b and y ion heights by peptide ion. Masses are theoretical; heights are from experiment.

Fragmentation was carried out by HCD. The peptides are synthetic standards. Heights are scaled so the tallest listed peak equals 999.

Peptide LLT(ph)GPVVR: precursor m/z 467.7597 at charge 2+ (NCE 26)
175.1190 190 y1
227.1754 619 b2
235.6579 90 y4^2
274.1874 100 y2
408.1894 200 b3
411.2177 320 y7^2
470.3085 470 y4
527.3300 999 y5
708.3440 659 y6
821.4281 140 y7

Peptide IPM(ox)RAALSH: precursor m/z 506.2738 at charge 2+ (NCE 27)
156.0768 629 y1
211.1441 20 b2
243.1088 230 y2
356.1928 40 y3
385.2231 10 b7^2
401.2054 20 y7^2
427.2299 20 y4
428.7391 20 b8^2
449.7318 999 y8^2
498.2671 30 y5
585.3177 20 b5
656.3549 80 b6
769.4389 230 b7
801.4036 60 y7
856.4709 350 b8
898.4564 90 y8

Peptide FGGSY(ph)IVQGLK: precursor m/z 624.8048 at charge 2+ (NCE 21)
147.1128 160 y1
205.0972 180 b2
260.1969 40 y2
262.1186 170 b3
317.2183 350 y3
349.1506 100 b4
445.2769 240 y4
494.2492 80 y8^2
522.7599 999 y9^2
544.3453 210 y5
551.2706 500 y10^2
592.1803 80 b5
657.4294 160 y6
705.2643 140 b6
804.3328 150 b7
900.4590 310 y7
932.3914 170 b8
987.4911 210 y8
989.4128 20 b9
1044.5126 230 y9
1101.5341 260 y10
1102.4969 220 b10

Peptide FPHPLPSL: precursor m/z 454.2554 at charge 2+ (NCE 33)
110.0706 190 imm H
132.1019 599 y1
219.1339 240 y2
245.1284 100 b2
296.6657 90 b5^2
316.1867 589 y3
345.1921 30 b6^2
382.1874 649 b3
388.7081 20 b7^2
429.2708 20 y4
479.2401 190 b4
526.3235 40 y5
592.3242 999 b5
689.3770 30 b6
760.4352 40 y7
776.4090 180 b7

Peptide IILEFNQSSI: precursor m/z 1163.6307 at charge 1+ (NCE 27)
227.1754 679 b2
340.2595 370 b3
434.2245 230 y4
469.3021 959 b4
548.2675 629 y5
616.3705 490 b5
695.3359 460 y6
730.4134 999 b6
824.3785 300 y7
858.4720 899 b7
937.4625 290 y8
945.5040 539 b8

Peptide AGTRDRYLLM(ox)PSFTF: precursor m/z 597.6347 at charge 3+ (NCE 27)
166.0863 699 y1
267.1339 320 y2
501.2344 20 y4
523.7907 70 b9^2
597.3084 450 b10^2
598.2871 80 y5
657.3427 40 b6
689.3508 300 b12^2
762.8850 819 b13^2
781.3952 180 y12^2
813.4089 999 b14^2

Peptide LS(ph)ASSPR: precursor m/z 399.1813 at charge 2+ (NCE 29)
175.1190 120 y1
223.6215 40 y4^2
272.1717 260 y2
281.0897 120 b2
359.2037 260 y3
446.2358 999 y4
517.2729 859 y5
684.2712 270 y6

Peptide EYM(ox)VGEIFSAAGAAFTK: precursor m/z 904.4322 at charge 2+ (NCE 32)
147.1128 294 y1
248.1605 255 y2
293.1132 157 b2
395.2289 333 y3
440.1486 744 b3
466.2660 392 y4
537.3031 137 y5
594.3246 568 y6
665.3617 372 y7
725.2811 118 b6
736.3988 294 y8
823.4308 568 y9
970.4993 999 y10
1083.5834 588 y11
1212.6259 255 y12
1269.6473 744 y13
1368.7158 255 y14